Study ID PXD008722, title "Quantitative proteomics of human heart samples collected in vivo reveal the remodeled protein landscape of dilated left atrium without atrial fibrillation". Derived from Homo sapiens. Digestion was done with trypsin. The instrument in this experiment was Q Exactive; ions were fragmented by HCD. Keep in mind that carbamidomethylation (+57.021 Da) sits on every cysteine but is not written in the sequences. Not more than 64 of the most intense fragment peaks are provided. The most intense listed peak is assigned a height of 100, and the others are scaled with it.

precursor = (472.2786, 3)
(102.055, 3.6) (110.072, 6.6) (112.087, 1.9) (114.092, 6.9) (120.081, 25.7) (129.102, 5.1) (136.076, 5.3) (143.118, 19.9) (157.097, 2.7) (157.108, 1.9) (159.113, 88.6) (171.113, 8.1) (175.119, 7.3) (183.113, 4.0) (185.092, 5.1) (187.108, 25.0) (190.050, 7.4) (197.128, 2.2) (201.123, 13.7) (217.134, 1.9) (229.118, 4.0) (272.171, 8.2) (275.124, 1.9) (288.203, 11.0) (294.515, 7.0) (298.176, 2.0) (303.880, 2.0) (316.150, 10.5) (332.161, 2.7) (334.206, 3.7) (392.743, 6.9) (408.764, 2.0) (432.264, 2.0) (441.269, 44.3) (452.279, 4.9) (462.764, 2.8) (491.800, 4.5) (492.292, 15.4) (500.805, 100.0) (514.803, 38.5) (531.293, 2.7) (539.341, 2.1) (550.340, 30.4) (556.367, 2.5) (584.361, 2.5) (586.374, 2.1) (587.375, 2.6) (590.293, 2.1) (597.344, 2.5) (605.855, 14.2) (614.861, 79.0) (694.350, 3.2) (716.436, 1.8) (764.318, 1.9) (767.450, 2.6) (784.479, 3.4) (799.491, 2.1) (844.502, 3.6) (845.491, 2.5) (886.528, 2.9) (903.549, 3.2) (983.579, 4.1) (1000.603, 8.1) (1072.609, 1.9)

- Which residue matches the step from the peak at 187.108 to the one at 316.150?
  Measured gap 129.042 versus residue mass 129.043: a match to glutamate (E).

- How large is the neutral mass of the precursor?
  1413.814 Da, i.e. (m/z − 1.00728) × 3.

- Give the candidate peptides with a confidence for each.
  1. SVEVPSFLKRPR, secure, 99%

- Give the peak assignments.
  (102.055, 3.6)[immonium E] (110.072, 6.6)[none] (112.087, 1.9)[immonium R-NH3] (114.092, 6.9)[none] (120.081, 25.7)[immonium F] (129.102, 5.1)[none] (136.076, 5.3)[none] (143.118, 19.9)[none] (157.097, 2.7)[int(PS-CO)] (157.108, 1.9)[y1-H2O] (159.113, 88.6)[a2] (171.113, 8.1)[none] (175.119, 7.3)[y1] (183.113, 4.0)[none] (185.092, 5.1)[int(PS)] (187.108, 25.0)[b2] (190.050, 7.4)[none] (197.128, 2.2)[int(VP)] (201.123, 13.7)[int(VE-CO)] (217.134, 1.9)[none] (229.118, 4.0)[int(VE)] (272.171, 8.2)[y2] (275.124, 1.9)[none] (288.203, 11.0)[none] (294.515, 7.0)[none] (298.176, 2.0)[none] (303.880, 2.0)[none] (316.150, 10.5)[b3] (332.161, 2.7)[int(PSF)] (334.206, 3.7)[none] (392.743, 6.9)[none] (408.764, 2.0)[y6^2] (432.264, 2.0)[none] (441.269, 44.3)[none] (452.279, 4.9)[y7^2] (462.764, 2.8)[none] (491.800, 4.5)[y8-H2O^2] (492.292, 15.4)[y8-NH3^2] (500.805, 100.0)[y8^2] (514.803, 38.5)[none] (531.293, 2.7)[none] (539.341, 2.1)[y4-NH3] (550.340, 30.4)[y9^2] (556.367, 2.5)[y4] (584.361, 2.5)[none] (586.374, 2.1)[none] (587.375, 2.6)[none] (590.293, 2.1)[none] (597.344, 2.5)[none] (605.855, 14.2)[y10-H2O^2] (614.861, 79.0)[y10^2] (694.350, 3.2)[none] (716.436, 1.8)[none] (764.318, 1.9)[none] (767.450, 2.6)[none] (784.479, 3.4)[none] (799.491, 2.1)[y6-NH3] (844.502, 3.6)[none] (845.491, 2.5)[none] (886.528, 2.9)[y7-NH3] (903.549, 3.2)[y7] (983.579, 4.1)[y8-NH3] (1000.603, 8.1)[y8] (1072.609, 1.9)[none]

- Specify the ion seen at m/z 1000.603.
  The signal at m/z 1000.603 corresponds to y8, namely the last 8 residues (PSFLKRPR), charge 1+.

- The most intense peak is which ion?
  Peak m/z 500.805 -> y8^2: the last 8 residues (PSFLKRPR), charge 2+.